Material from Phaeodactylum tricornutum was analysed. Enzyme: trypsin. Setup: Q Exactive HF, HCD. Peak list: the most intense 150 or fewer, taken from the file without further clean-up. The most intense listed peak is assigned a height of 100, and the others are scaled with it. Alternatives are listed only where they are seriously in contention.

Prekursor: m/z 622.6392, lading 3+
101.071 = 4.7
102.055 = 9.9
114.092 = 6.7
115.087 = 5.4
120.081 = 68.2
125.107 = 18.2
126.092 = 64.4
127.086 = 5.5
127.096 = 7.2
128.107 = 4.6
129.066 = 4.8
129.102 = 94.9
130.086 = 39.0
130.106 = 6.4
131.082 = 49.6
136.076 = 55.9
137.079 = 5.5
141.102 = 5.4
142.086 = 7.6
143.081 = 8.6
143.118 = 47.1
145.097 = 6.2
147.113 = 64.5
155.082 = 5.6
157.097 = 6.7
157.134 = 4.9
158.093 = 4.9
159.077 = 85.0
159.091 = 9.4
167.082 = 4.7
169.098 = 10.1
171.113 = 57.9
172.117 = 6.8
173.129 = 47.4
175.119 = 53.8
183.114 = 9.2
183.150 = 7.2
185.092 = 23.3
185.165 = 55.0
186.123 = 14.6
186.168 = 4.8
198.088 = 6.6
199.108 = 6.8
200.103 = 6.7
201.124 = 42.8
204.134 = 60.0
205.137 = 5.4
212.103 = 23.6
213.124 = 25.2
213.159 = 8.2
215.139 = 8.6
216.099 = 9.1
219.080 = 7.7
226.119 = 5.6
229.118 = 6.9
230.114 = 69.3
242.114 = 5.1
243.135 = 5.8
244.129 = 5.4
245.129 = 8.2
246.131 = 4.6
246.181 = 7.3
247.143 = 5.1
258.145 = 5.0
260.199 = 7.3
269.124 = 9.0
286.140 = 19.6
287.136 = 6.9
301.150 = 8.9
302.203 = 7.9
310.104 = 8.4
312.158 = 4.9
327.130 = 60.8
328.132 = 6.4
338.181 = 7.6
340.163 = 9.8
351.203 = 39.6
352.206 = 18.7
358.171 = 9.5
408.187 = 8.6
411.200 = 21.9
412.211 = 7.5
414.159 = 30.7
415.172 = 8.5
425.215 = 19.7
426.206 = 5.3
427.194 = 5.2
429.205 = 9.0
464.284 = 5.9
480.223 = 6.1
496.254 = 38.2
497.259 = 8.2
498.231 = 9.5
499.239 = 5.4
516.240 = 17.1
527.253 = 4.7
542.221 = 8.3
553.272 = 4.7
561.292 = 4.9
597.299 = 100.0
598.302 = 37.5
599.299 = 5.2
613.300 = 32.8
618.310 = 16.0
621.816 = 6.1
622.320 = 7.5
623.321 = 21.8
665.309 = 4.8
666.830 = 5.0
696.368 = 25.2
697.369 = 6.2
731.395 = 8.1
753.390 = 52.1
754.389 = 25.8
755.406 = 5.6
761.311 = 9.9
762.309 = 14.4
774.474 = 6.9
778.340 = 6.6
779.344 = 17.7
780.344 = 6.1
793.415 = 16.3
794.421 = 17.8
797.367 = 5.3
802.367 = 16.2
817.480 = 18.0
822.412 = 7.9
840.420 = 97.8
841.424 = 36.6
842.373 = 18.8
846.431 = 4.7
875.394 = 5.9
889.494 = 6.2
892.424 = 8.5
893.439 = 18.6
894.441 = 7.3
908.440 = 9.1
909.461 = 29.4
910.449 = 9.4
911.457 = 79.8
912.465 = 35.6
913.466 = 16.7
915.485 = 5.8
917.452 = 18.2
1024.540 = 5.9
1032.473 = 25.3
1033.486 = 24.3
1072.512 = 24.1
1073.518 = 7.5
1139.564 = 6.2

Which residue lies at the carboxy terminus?
Arginine, R.

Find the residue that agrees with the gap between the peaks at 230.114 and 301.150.
A residue mass of 71.037, that of alanine (A), matches the observed gap of 71.036.

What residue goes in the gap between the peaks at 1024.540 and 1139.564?
The residue mass of aspartate (D) is 115.027, which matches the gap of 115.024.

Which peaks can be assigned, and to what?
ion	m/z
y1	175.119
y2	338.181
y3	425.215
y4	496.254
y5	597.299
y6	696.368
y7	753.390
y8	840.420
y9	911.457
y10	1024.540
y11	1139.564
b2	159.077
b3	230.114
b4	301.150
b5	358.171
b6	429.205
b7	516.240
b8	613.300
b10	842.373
y1-NH3	158.093
y3-NH3	408.187
y8-H2O	822.412
y9-H2O	893.439
y12-H2O^2	618.310
y13-H2O^2	666.830
b3-H2O	212.103
b5-H2O	340.163
b6-H2O	411.200
b7-H2O	498.231
a2	131.082
int(AG-CO)	101.071
int(AA-CO)	115.087
int(AG)	129.066
int(GV-CO)	129.102
int(AA)	143.081
int(GV)	157.097
int(SP-H2O)	167.082
int(VT-CO)	173.129
int(VT-H2O)	183.114
int(SP)	185.092
int(GAS-H2O)	198.088
int(AAG)	200.103
int(VT)	201.124
int(GAS)	216.099
int(SGV-H2O)	226.119
int(DL)	229.118
int(SGV)	244.129
int(GVT)	258.145
int(AGAS)	287.136
int(PND)	327.130
int(SPND)	414.159
imm Y	136.076
int(GV-CO)+i	130.106
imm Y+i	137.079
int(PND)+i	328.132
y4+i	497.259
b7-H2O+i	499.239
y5+i	598.302
y6+i	697.369
y7+i	754.389
y8+i	841.424
y9-H2O+i	894.441
y9+i	912.465
y9+2i	913.466

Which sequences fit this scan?
SAAAGASPNDLASGVTASYR 99%

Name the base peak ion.
It is y5 at m/z 597.299: the last 5 residues (TASYR), charge 1+.